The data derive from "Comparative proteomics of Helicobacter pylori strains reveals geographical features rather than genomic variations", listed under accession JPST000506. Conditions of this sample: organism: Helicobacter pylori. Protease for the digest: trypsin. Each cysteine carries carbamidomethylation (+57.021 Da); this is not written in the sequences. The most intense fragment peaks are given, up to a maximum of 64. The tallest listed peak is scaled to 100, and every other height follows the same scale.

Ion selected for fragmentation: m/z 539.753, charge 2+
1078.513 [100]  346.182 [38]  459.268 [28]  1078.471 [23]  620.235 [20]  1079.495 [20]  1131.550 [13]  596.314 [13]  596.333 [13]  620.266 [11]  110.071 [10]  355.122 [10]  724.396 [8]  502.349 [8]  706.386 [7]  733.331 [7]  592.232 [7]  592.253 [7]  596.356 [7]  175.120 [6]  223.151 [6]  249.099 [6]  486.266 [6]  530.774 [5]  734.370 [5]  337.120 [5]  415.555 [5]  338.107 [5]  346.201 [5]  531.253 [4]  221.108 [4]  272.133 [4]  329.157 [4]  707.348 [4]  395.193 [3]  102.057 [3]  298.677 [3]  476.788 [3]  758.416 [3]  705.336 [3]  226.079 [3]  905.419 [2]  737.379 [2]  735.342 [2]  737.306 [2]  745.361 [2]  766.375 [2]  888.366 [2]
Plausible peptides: {"[Gln->pyro-Glu]-QNEQHIGNR": "firm"}
Modifications: cyclisation to pyroglutamate on the N-terminus | Formula: C43H67N17O16 | Calculated mass: 1077.4952 Da | Share of listed intensity explained: 35% | Bond coverage: 6 of 8 | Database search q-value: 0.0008 | Protein: Protein RecA (recA, P42445) | Residues: 235-243 | Species: Helicobacter pylori | Measured neutral mass: 1077.491 Da | Residues the ladder does not order: Q1-N2, G7-N8
Assignments: 110.071 imm H, 175.120 y1, 226.079 b2, 272.133 y2-NH3, 329.157 y3-NH3, 337.120 b3-H2O, 346.182 y3, 355.122 b3, 459.268 y4, 596.333 y5, 620.235 b5, 705.336 a6, 707.348 y6-NH3, 724.396 y6, 733.331 b6